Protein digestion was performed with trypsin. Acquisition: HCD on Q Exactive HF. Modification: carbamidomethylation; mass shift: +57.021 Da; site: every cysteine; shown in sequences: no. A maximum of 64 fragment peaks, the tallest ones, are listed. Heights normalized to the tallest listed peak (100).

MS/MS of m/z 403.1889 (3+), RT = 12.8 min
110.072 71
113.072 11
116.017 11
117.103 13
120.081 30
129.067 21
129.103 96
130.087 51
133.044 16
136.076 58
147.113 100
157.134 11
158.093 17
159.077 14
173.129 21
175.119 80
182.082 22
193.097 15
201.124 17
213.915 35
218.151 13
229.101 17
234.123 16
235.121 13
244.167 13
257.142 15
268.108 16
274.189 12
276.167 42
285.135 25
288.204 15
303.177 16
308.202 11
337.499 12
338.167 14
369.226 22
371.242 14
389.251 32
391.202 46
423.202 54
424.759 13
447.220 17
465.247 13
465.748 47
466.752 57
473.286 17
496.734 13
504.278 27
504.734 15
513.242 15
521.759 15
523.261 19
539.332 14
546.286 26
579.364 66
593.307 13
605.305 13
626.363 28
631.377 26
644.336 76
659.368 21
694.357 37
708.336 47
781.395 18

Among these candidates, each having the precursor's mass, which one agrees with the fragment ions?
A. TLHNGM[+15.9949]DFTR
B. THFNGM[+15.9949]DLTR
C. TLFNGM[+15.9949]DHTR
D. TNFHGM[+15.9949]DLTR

The answer is D, TNFHGM[+15.9949]DLTR. The b and y ions that match come to 3 for A, 5 for B, 2 for C and 7 for D.

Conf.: almost certain
Assignments: 110.072 is immonium H | 120.081 is immonium F | 158.093 is y1-NH3 | 175.119 is y1 | 276.167 is y2 | 371.242 is y3-H2O | 389.251 is y3 | 391.202 is y7-CH4SO++ | 423.202 is y7++ | 496.734 is y8++ | 504.278 is y4 | 644.336 is y6-CH4SO | 708.336 is y6 | 781.395 is y7-CH4SO